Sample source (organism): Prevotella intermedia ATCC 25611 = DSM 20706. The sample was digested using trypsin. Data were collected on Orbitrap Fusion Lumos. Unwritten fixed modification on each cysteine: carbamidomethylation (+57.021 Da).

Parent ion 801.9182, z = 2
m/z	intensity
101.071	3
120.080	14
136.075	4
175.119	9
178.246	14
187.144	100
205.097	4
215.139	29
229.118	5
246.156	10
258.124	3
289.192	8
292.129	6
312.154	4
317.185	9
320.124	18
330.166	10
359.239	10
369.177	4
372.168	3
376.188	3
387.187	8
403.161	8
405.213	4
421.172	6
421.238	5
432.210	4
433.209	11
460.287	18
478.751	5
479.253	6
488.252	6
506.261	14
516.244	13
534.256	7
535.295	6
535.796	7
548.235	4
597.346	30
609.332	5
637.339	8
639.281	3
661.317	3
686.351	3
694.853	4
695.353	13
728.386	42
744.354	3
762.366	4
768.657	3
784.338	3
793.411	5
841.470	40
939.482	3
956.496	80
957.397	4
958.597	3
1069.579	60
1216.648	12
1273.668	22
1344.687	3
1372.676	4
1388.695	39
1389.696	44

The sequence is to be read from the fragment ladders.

For the precursor at m/z 801.9182 in charge state 2+, the neutral mass is 1601.822 Da.

The y ladder begins at 19.018 (water plus a proton) and is read from the C-terminus:
y1 175.119: +156.101 = R
y2 246.156: +71.037 = A
y3 359.239: +113.083 = L/I
y4 460.287: +101.048 = T
y5 597.346: +137.059 = H
y6 728.386: +131.040 = M
y7 841.470: +113.084 = L/I
y8 956.496: +115.026 = D
y9 1069.579: +113.083 = L/I
y10 1216.648: +147.069 = F
y11 1273.668: +57.020 = G
y12 1388.695: +115.027 = D
Step from the final y ion to the whole peptide (MH+): 214.13 = a mass that would fit L/I + T

b series | from N-terminus | start H+ (1.007):
b2 215.139: +214.132 = a mass that would fit L/I + T
b3 330.166: +115.027 = D
b4 387.187: +57.021 = G
b5 534.256: +147.069 = F
b7 762.366: +228.110 = a mass that would fit D + L/I, or E + V, or M + P

Together the steps give [214.132 Da]DGFLDLMHTLAR, with each open stretch written as its mass. Any L could be I.

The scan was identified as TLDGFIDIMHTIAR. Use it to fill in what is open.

214.132: TL, 214.132 by calculation
Whole peptide: calculated 1601.824 Da, measured 1601.822.

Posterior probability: 99%
Ions assigned: y1 (175.12) | y2 (246.16) | y3 (359.24) | y4 (460.29) | y5 (597.35) | y6 (728.39) | y7 (841.47) | y7(2+) (421.24) | y8 (956.50) | y8(2+) (478.75) | y9 (1069.58) | y9(2+) (535.30) | y10 (1216.65) | y11 (1273.67) | y11(2+) (637.34) | y12 (1388.70) | y12(2+) (694.85) | b2 (215.14) | b3 (330.17) | b4 (387.19) | b5 (534.26) | b7 (762.37) | b3-H2O (312.15) | b4-H2O (369.18) | b5-H2O (516.24) | b7-H2O (744.35) | a2 (187.14) | a5 (506.26) | prec-NH3(2+) (793.41) | GF internal (205.10) | LD internal (229.12) | DGF internal (320.12) | FID internal (376.19) | LDGF internal (433.21) | Imm-F (120.08) | y9(2+) iso1 (535.80) | y12 iso1 (1389.70)